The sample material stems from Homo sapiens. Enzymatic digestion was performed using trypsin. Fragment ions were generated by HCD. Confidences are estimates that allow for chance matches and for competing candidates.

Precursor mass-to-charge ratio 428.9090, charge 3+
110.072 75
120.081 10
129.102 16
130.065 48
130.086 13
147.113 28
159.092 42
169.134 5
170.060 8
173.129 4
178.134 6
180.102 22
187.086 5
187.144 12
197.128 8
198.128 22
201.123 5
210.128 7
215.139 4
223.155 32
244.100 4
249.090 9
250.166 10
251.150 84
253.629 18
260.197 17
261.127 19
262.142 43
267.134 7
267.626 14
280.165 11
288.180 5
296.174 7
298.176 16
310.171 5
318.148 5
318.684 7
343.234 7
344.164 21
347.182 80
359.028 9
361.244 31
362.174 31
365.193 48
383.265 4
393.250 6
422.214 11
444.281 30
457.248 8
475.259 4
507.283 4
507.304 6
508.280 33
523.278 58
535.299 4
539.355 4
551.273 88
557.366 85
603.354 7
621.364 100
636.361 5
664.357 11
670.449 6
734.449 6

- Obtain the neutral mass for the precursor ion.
  Neutral mass = 3 × (m/z − 1.00728) = 1283.705 Da.

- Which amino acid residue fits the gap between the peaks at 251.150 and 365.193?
  For a gap of 114.043, the match is asparagine (N), with residue mass 114.043.

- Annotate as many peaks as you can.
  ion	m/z
y1+	147.113
y2+	260.197
y3+	361.244
y4+	508.280
y5+	621.364
y6+	734.449
b2+	251.150
b3+	365.193
b4+	551.273
b5+	664.357
y1-H2O+	129.102
y1-NH3+	130.086
y3-H2O+	343.234
y4-CH4SO+	444.281
y5-CH4SO+	557.366
y5-H2O+	603.354
y6-CH4SO+	670.449
b3-H2O+	347.182
b4-H2O++	267.134
b4-NH3++	267.626
a2+	223.155
a4+	523.278
a5+	636.361
internal TI-CO	187.144
internal TI-H2O	197.128
internal TI	215.139
internal M[Oxidation]T	249.090
internal IM[Oxidation]	261.127
internal IM[Oxidation]T-H2O	344.164
internal IM[Oxidation]T	362.174
internal IIM[Oxidation]T	475.259
H immonium	110.072
W immonium	159.092

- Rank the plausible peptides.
  * HLNWIIM[Oxidation]TIK (confident)

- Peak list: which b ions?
  b2, b3, b4 and b5.

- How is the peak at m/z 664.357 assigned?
  The ion b5+ gives the peak at m/z 664.357; it corresponds to the first 5 residues (HLNWI), charge 1+.

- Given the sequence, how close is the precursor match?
  Computed m/z 428.9093, giving -0.7 ppm error.

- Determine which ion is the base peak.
  The signal at m/z 621.364 is annotated y5+: the last 5 residues (IMTIK), charge 1+.